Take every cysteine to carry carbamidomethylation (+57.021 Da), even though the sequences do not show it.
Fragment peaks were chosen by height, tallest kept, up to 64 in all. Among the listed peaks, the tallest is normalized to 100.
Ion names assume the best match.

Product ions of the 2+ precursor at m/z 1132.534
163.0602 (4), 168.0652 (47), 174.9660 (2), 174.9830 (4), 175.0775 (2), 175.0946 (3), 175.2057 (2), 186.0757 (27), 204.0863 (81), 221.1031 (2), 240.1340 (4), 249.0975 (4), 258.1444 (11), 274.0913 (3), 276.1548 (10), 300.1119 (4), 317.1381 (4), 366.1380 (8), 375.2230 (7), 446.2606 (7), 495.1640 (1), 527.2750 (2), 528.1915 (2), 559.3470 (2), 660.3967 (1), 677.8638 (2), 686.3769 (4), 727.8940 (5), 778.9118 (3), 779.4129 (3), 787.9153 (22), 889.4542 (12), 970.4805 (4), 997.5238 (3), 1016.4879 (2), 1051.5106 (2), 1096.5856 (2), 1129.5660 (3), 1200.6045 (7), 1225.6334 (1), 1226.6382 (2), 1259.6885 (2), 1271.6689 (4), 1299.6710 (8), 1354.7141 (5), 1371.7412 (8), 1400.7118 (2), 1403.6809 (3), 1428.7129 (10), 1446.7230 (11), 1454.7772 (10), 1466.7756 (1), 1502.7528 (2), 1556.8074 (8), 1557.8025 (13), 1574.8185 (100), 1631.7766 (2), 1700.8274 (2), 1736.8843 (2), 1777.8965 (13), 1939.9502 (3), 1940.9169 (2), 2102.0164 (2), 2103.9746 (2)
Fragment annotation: y2 +EK (276.1548) | y3 +V (375.2230) | y4 +A (446.2606) | y5 +L (559.3470) | y6 +T (660.3967) | b2 +CR (317.1381) | b4 +PI (527.2750) | b9 (997.5238) | b10 +V (1096.5856) | b11 +E (1225.6334) | y2-H2O (258.1444) | b2-NH3 (300.1119) | ox HexNAc-2H2O (168.0652) | ox HexNAc-H2O (186.0757) | ox HexNAc (204.0863) | ox HexHexNAc (366.1380) | ox Hex2HexNAc (528.1915) | Y0²⁺ (686.3769) | Y1²⁺ (787.9153) | Y2²⁺ (889.4542) | Y3²⁺ (970.4805) | Y4²⁺ (1051.5106) | Y0 (1371.7412) | Y1 (1574.8185) | Y2 (1777.8965) | Y3 (1939.9502) | Y4 (2102.0164) | b11 M+1 (1226.6382)
Best candidate: CRPIN[Glycan:HexNAc2Hex3]ATLAVEK
P(correct): 90%
Next best: none close
Monoisotopic mass: 2263.0512 Da
Explained intensity: 73%
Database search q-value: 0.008
Residues whose order the peaks leave open: C1-R2, P3-I4, N5-A6

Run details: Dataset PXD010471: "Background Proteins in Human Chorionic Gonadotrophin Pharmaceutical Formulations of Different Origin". Source organism: Homo sapiens. The digest was prepared with trypsin. The instrument was Q Exactive, and the fragmentation method was HCD.